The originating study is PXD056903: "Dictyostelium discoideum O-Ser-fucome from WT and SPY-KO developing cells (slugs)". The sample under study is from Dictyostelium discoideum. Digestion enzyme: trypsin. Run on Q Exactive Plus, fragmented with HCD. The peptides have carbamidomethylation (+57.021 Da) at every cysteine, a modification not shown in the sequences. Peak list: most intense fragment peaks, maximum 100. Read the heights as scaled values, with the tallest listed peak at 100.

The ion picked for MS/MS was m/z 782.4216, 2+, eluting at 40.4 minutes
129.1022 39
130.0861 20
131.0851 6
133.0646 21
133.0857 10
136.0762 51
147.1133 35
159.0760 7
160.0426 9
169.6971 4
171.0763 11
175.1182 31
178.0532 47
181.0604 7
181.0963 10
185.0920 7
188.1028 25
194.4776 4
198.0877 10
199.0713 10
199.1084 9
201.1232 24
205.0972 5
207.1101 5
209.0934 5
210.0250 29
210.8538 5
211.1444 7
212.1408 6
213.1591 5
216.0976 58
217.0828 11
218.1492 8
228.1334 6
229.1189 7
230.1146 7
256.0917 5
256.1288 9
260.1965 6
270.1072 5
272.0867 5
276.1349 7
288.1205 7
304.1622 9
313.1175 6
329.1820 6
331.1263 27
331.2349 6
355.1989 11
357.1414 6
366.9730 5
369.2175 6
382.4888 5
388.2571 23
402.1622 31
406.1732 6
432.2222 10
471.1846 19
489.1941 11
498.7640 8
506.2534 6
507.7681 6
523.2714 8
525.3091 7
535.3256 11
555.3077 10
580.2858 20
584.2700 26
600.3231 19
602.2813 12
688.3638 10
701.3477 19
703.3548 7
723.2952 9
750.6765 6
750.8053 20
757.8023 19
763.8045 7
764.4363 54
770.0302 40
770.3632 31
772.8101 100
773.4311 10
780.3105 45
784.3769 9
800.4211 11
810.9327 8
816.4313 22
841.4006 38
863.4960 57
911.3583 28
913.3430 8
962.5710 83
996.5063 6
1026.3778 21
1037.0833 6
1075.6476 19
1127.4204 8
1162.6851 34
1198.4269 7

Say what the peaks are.
147.1133	y1 +K
260.1965	y2 +I
331.2349	y3 +A
388.2571	y4 +G
535.3256	y5 +F
764.4363	y7 +TQ
863.4960	y8 +V
962.5710	y9 +V
1075.6476	y10 +I
1162.6851	y11 +S
216.0976	b2 +NT
331.1263	b3 +D
402.1622	b4 +A
489.1941	b5 +S
602.2813	b6 +I
701.3477	b7 +V
800.4211	b8 +V
129.1022	y1-H2O
130.0861	y1-NH3
198.0877	b2-H2O
199.0713	b2-NH3
313.1175	b3-H2O
471.1846	b5-H2O
584.2700	b6-H2O
188.1028	a2
270.1072	int TDA-H2O
276.1349	int FGA
288.1205	int TDA
329.1820	int VTQ

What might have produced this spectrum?
NTDASIVVTQFGAIK (confident)